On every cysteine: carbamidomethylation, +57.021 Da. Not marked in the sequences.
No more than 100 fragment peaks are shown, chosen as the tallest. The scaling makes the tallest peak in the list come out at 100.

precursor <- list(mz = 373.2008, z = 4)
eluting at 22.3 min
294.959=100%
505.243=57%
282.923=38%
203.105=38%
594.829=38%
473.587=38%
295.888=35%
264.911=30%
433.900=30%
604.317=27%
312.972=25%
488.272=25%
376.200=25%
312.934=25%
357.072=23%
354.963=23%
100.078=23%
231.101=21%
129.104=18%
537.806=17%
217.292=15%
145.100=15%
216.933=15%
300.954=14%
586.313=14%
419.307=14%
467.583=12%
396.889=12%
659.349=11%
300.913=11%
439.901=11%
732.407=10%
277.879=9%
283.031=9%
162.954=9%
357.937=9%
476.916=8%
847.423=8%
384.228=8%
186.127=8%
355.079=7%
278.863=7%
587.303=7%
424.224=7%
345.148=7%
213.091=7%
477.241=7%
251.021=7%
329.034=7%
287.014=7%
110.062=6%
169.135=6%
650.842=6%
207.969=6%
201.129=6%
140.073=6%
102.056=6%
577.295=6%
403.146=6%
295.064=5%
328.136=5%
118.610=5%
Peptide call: ATENVKDKVESNR [0.99]
Modified residues: none | Molecular formula: C60H104N20O24 | Share of listed intensity explained: 32% | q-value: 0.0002 | Precursor neutral mass: 1488.774 Da | Residues whose order the peaks leave open: S11-R13
Interpreted peaks: 376.200: y3+ | 505.243: y4+ | 604.317: y5+ | 732.407: y6+ | 424.224: y7++ | 488.272: y8++ | 537.806: y9++ | 594.829: y10++ | 396.889: y10+++ | 659.349: y11++ | 439.901: y11+++ | 473.587: y12+++ | 586.313: y10-NH3++ | 650.842: y11-NH3++ | 145.100: a2+ | 345.148: internal-TEN | 102.056: imm(E)

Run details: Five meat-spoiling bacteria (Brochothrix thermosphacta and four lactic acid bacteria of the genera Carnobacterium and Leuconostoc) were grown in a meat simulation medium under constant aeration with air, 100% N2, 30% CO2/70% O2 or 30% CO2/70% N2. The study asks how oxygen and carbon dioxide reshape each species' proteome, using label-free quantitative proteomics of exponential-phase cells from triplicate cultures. Proteins were proteolysed with trypsin. The instrument in this experiment was Q Exactive HF-X; ions were fragmented by HCD.